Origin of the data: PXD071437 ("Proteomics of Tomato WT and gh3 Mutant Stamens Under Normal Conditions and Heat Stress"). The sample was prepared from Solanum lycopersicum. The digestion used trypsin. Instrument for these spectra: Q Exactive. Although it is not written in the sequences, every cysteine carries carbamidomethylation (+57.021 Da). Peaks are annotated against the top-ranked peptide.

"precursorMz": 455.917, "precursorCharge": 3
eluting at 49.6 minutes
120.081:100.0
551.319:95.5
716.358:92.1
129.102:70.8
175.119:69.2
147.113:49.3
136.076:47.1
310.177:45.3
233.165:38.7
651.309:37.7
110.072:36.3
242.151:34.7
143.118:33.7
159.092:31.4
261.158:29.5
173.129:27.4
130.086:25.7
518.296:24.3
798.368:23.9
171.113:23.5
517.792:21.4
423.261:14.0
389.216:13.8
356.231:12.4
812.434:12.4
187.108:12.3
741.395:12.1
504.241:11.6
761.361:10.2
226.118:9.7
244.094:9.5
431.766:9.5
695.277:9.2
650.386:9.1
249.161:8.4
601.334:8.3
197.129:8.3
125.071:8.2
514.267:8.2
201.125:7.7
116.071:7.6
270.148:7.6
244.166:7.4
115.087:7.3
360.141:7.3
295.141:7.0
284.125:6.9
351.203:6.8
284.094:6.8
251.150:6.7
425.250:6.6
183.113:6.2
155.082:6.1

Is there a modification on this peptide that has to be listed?
None.

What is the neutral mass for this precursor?
1364.729 Da, where the mass equals 3 times (m/z − 1.00728).

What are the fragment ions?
{"y1-H2O": 129.102, "y1-NH3": 130.086, "imm Y": 136.076, "y1": 147.113, "b3-NH3": 226.118, "int GAL": 242.151, "y2": 310.177, "b4": 356.231, "y3": 423.261, "b5-H2O": 425.250, "y5": 551.319, "b7": 601.334, "y6": 650.386, "b8": 716.358}

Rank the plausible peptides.
KGGLSTGDVGALYK 99%

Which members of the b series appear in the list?
b4, b7 and b8.

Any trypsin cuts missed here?
1, C-terminal to K1.

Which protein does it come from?
Uncharacterized protein (A0A3Q7FJ73), residues 81 to 94.